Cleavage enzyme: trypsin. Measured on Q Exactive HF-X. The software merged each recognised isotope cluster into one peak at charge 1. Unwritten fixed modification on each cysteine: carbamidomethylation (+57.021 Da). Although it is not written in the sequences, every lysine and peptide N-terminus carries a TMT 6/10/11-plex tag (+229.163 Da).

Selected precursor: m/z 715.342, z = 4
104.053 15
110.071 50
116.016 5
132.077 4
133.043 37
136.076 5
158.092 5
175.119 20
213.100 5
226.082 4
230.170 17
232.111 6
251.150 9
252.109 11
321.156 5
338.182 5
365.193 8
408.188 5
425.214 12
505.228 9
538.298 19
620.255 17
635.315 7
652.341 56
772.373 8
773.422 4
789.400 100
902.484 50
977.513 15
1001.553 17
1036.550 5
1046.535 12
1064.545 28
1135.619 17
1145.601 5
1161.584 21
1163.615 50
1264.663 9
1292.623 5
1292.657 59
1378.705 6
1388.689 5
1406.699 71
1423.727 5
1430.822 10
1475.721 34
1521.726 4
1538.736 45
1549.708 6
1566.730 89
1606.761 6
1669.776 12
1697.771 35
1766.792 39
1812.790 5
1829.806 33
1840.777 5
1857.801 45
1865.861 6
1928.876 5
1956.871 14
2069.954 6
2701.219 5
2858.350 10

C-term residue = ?
R, that is, arginine.

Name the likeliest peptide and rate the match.
CDDKSVENCMCVLHNLSYR (near certain, 99%)

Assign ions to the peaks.
104.053,M immonium
110.071,H immonium
133.043,C(cam) immonium
136.076,Y immonium
158.092,y1-NH3
175.119,y1
230.170,tag ion
251.150,int. LH
252.109,int. HN
321.156,y2-NH3
338.182,y2
365.193,int. LHN
408.188,y3-NH3
425.214,y3
505.228,b2
538.298,y4
620.255,b3
635.315,y5-NH3
652.341,y5
772.373,y6-NH3
789.400,y6
902.484,y7
977.513,b4
1001.553,y8
1036.550,a5
1046.535,b5-H2O
1064.545,b5
1135.619,a6
1145.601,b6-H2O
1161.584,y9
1163.615,b6
1264.663,a7
1292.623,y10
1292.657,b7
1378.705,a8
1388.689,b8-H2O
1406.699,b8
1538.736,a9
1549.708,b9-NH3
1566.730,b9
1669.776,a10
1697.771,b10
1829.806,a11
1840.777,b11-NH3
1857.801,b11
1928.876,a12
1956.871,b12
2069.954,b13
2858.350,precursor

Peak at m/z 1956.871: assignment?
At m/z 1956.871: b12, corresponding to the first 12 residues (CDDKSVENCMCV), charge 1+.

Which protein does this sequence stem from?
Plakophilin-1 (PKP1, Q13835), residues 467 to 485.

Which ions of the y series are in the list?
y1, y2, y3, y4, y5, y6, y7, y8, y9 and y10.